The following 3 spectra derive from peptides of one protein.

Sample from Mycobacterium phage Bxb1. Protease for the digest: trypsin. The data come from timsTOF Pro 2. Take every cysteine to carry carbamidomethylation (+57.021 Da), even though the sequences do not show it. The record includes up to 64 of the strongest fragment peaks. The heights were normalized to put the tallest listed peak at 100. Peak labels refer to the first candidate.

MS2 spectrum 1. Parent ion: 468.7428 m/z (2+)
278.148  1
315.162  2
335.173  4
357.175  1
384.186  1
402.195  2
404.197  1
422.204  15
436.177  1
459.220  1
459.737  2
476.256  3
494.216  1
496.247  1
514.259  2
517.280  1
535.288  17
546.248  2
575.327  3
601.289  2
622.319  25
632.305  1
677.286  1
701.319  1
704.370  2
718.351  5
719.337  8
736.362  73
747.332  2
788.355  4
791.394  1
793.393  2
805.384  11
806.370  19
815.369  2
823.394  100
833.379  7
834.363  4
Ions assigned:
278.148  y2 +MK
335.173  y3 +G
422.204  y4 +S
535.288  y5 +L
622.319  y6 +S
736.362  y7 +N
823.394  y8 +S
315.162  b3 +LSN
402.195  b4 +S
404.197  y4-H2O
517.280  y5-H2O
718.351  y7-H2O
719.337  y7-NH3
805.384  y8-H2O
806.370  y8-NH3
384.186  b4-H2O
459.737  p-H2O++
Likeliest peptide: LSNSLSGMK
Est. probability: 0.99

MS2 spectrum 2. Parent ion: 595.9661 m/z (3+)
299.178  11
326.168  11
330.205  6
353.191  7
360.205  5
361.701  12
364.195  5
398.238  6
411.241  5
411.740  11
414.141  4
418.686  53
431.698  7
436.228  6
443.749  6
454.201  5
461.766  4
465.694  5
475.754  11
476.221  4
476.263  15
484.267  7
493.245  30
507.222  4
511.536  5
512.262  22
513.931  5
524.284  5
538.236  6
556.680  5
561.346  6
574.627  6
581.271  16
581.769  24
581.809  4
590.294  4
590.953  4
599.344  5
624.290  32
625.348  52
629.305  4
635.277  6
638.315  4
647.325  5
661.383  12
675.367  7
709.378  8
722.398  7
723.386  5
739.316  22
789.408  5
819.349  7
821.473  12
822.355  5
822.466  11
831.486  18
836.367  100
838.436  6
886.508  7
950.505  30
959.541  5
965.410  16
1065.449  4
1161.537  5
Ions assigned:
436.228  y3 +NFR
493.245  y4 +G
624.290  y5 +M
739.316  y6 +D
836.367  y7 +P
418.686  y7++
965.410  y8 +E
1161.537  y10 +PV
581.271  y10++
512.262  b4
625.348  b5 +I
722.398  b6 +P
361.701  b6++
821.473  b7 +V
411.241  b7++
950.505  b8 +E
475.754  b8++
524.284  b9++ +P
581.809  b10++ +D
647.325  b11++ +M
476.221  y4-NH3
819.349  y7-NH3
629.305  y11-NH3++
561.346  b5-CH4SO
353.191  b6-NH3++
886.508  b8-CH4SO
638.315  b11-H2O++
484.267  a4
574.627  p-CH4SO+++
590.294  p-NH3+++
326.168  int. PVE
Likeliest peptide: M[Oxidation]KVHIPVEPDMGNFR
Est. probability: 0.95

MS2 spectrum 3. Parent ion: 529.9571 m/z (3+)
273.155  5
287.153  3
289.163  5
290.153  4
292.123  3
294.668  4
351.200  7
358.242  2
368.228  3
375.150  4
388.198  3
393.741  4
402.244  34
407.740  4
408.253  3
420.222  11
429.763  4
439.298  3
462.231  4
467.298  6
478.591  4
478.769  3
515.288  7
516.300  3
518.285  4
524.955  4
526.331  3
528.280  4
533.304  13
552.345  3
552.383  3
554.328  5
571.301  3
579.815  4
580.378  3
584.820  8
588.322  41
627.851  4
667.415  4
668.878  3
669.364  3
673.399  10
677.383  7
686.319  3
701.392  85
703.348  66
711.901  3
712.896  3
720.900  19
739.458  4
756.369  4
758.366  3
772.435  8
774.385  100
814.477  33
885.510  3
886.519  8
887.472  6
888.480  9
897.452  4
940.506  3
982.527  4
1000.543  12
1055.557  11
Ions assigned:
289.163  y2 +NR
402.244  y3 +I
588.322  y4 +W
294.668  y4++
703.348  y5 +D
774.385  y6 +A
887.472  y7 +I
1055.557  y9 +PA
528.280  y9++
584.820  y10++ +L
677.383  y12++ +GK
720.900  y13++ +S
292.123  b3 +FSG
420.222  b4 +K
533.304  b5 +L
701.392  b7 +PA
351.200  b7++
814.477  b8 +I
407.740  b8++
885.510  b9 +A
1000.543  b10 +D
571.301  y4-NH3
686.319  y5-NH3
756.369  y6-H2O
940.506  y8-H2O
668.878  y12-NH3++
711.901  y13-H2O++
515.288  b5-H2O
982.527  b10-H2O
673.399  a7
273.155  int. SGK
Likeliest peptide: FSGKLPAIADWINR
Est. probability: 0.99

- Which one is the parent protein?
  Tapemeasure protein (22, Q9B099).

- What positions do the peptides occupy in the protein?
  MKVHIPVEPDMGNFR (35-49), LSNSLSGMK (77-85), FSGKLPAIADWINR (250-263).

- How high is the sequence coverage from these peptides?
  They account for 38 of the protein's 823 residues (5%).